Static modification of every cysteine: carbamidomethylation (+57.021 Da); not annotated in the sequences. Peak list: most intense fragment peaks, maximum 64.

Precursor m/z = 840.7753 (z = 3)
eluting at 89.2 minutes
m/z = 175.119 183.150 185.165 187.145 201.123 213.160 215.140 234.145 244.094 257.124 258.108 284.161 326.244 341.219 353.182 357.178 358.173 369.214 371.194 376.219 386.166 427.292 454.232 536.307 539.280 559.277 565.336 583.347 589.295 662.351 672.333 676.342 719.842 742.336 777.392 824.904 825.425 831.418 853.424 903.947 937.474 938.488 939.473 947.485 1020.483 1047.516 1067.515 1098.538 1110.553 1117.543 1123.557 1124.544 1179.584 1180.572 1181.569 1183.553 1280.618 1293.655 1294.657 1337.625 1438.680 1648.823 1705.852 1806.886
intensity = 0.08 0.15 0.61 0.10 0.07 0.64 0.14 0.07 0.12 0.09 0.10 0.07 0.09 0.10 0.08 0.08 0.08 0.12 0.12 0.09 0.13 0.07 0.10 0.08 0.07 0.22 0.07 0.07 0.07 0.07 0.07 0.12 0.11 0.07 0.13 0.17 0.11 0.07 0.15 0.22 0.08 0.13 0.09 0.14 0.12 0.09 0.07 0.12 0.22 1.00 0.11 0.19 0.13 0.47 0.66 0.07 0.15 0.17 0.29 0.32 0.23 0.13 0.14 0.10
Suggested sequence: IVLTSSITGPITGYPGWTHYAASK (0.99)
Formula: C117H178N28O34; Calculated monoisotopic mass: 2519.3060 Da; Precursor error: -0.8 ppm; Share of listed intensity explained: 54%; Backbone bonds with an ion: 16 of 23; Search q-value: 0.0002; Source protein: 3-oxoacyl-ACP reductase FabG (fabG, A0ABX6ECU1); Residues: 138-161; Observed mass: 2519.304 Da; Order not fixed by the main ion series: I1-V2, S5-I7, P10-I11, G16-W17, S23-K24
Peak identities:
mz,ion
1117.54,y10
213.16,b2
185.17,a2
1337.63,y12
1438.68,y13
559.28,y10^2
903.95,y17^2
824.90,y15^2
1280.62,y11
853.42,y16^2
215.14,int(LT)
1705.85,y16
1648.82,y15
777.39,y7
676.34,y6
1020.48,y9
369.21,int(ITGP)
719.84,y13^2
1806.89,y17
187.15,int(LT-CO)
376.22,y4
326.24,b3
1047.52,y20^2
583.35,b6-H2O
539.28,y5
234.15,y2
201.12,int(SI)
427.29,b4
742.34,int(PGWTHY)

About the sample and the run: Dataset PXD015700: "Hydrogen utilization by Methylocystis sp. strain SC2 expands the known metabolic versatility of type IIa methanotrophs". Material from Methylocystis hydrogenophila was analysed. Cleaved with trypsin. The instrument used was Q Exactive.